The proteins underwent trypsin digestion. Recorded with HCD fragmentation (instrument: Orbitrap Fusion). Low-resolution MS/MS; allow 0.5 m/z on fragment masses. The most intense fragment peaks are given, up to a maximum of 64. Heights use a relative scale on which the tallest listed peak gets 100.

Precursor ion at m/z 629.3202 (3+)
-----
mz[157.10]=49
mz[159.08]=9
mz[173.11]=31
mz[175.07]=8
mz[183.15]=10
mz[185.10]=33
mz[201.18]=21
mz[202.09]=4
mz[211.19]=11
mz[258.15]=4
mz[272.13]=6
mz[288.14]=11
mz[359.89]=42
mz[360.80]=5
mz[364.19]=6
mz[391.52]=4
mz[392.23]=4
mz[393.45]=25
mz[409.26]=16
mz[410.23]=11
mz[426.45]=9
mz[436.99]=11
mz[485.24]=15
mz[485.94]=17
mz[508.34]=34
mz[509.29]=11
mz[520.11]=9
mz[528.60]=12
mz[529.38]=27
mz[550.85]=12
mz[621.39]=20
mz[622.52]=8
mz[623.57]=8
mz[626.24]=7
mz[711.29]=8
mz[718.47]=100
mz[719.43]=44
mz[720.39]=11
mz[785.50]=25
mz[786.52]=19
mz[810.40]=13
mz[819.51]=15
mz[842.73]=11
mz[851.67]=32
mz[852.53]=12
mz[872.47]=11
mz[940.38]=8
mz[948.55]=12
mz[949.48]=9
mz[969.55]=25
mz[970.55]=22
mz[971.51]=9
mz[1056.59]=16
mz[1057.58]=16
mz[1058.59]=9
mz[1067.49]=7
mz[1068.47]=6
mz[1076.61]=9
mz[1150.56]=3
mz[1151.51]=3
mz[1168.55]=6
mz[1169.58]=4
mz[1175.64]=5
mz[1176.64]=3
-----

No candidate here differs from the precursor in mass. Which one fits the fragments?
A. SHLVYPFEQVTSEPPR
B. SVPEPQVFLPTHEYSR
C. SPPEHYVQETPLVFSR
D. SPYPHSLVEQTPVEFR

Answer C: SPPEHYVQETPLVFSR. Compare the matched b and y ions: 7 for A, 1 for B, 17 for C and 5 for D.

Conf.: 0.99
Fragment assignments:
a2 or y1-18: 157.10
y1: 175.07
b2: 185.10
y6^2+: 359.89
y3-17: 392.23
y3: 409.26
y4: 508.34
y4 isotope: 509.29
y5: 621.39
y5 isotope: 622.52
parent-18^3+: 623.57
b6: 711.29
y6: 718.47
y6 isotope: 719.43
b7: 810.40
y7: 819.51
y14^2+: 851.67
y8: 948.55
b9: 1067.49
b9 isotope: 1068.47
y9: 1076.61
b10-18: 1150.56
b10: 1168.55
b10 isotope: 1169.58
y10: 1175.64
y10 isotope: 1176.64